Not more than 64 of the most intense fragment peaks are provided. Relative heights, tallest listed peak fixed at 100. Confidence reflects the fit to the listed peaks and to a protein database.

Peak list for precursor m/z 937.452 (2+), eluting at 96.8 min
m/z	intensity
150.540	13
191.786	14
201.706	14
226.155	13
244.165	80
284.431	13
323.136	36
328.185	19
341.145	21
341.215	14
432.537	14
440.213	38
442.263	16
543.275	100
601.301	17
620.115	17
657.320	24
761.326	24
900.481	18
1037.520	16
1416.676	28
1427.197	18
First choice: EGATVLC[+57.0215]GGEPFIPSDPK, tentative
Neutral mass: 1872.889 Da
Fragment annotation:
y2: 244.165
y5: 543.275
y8: 900.481
y13: 1416.676
y2-18: 226.155
b4-18: 341.145
b5-18: 440.213
internal-PFIPSD: 657.320

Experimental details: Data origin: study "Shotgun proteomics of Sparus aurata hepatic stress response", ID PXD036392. Species: Sparus aurata. Experimental condition: material: liver; trial: net handling; time: 45 days. Protease for the digest: trypsin. Spectrometer: Q Exactive.